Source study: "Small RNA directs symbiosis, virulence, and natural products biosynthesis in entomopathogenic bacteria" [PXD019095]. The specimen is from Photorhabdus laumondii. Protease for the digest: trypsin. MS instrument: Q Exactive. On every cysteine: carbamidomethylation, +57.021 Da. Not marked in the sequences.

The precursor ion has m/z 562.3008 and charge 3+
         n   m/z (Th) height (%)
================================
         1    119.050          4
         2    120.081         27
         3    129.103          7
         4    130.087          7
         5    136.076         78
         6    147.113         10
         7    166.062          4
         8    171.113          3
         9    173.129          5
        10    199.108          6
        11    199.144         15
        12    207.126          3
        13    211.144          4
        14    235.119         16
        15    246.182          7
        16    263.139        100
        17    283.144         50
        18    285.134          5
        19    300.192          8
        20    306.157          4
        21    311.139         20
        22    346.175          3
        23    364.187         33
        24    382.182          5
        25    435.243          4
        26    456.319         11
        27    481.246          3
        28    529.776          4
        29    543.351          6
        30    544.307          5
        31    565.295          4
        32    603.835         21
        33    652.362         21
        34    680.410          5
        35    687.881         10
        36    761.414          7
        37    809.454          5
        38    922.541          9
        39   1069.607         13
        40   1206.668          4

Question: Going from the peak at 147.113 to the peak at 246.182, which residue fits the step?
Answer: gap=99.069; residue=valine (V); residue mass=99.068

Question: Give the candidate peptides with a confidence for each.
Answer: YFAPHFIEHSPLVK (prob. 99%)

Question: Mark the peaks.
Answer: 120.081 = imm. F, 129.103 = y1-H2O+, 130.087 = y1-NH3+, 136.076 = imm. Y, 147.113 = y1+, 207.126 = internal-PH-CO, 211.144 = internal-PL, 235.119 = internal-PH, 246.182 = y2+, 283.144 = a2+, 285.134 = internal-HF, 306.157 = internal-APH, 311.139 = b2+, 382.182 = internal-PHF, 435.243 = y11+++, 456.319 = y4+, 543.351 = y5+, 603.835 = y10++, 652.362 = y11++, 680.410 = y6+, 687.881 = y12++, 761.414 = y13++, 809.454 = y7+, 922.541 = y8+, 1069.607 = y9+, 1206.668 = y10+